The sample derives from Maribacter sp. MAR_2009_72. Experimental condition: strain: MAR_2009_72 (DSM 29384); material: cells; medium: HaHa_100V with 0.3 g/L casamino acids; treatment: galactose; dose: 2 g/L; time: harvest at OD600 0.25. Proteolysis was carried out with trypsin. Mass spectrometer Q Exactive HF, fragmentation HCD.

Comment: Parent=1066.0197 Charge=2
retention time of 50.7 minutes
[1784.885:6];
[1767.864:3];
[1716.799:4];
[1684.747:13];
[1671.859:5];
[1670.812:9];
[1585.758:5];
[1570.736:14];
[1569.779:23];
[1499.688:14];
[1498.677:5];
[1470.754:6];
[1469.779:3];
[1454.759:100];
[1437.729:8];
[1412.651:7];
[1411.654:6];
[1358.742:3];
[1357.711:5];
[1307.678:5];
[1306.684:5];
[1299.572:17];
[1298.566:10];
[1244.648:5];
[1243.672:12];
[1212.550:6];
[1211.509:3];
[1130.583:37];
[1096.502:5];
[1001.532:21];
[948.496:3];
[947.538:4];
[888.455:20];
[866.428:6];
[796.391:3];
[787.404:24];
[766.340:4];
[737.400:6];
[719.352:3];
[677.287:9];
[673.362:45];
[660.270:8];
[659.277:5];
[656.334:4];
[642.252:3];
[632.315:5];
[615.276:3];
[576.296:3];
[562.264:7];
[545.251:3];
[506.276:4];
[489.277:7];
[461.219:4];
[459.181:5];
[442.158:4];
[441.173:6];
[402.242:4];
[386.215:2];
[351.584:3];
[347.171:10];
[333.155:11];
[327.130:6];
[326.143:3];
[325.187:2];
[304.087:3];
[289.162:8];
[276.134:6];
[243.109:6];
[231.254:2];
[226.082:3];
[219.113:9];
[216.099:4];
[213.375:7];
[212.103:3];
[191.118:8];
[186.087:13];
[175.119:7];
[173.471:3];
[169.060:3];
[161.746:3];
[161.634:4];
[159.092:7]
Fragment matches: y_1 +R 175.119; y_2 +N 289.162; y_3 +L 402.242; y_4 +S 489.277; y_6 +PS 673.362; y_7 +N 787.404; y_8 +T 888.455; y_9 +L 1001.532; y_10 +E 1130.583; y_11 +I 1243.672; y_12 +N 1357.711; y_13 +P 1454.759; y_14 +D 1569.779; y_15 +T 1670.812; y_16 +N 1784.885; b_2 +AF 219.113; b_3 +Q 347.171; b_4 +N 461.219; b_5 +T 562.264; b_6 +D 677.287; y_6-NH3 656.334; y_13-NH3 1437.729; y_16-NH3 1767.864; b_6-H2O 659.277; b_6-NH3 660.270; a_2 191.118; int. PN 212.103; int. NT 216.099; int. QN 243.109; int. FQ 276.134; int. PNI 325.187; int. DPN 327.130; int. QNTD 459.181
Proposed peptide: AFQNTDPNIELTNPSSLNR
Certainty: 99%
Other candidates: -
Chemical formula: C90H143N27O33; Backbone bonds with an ion: 16 of 18; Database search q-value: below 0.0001; Neutral mass: 2130.025 Da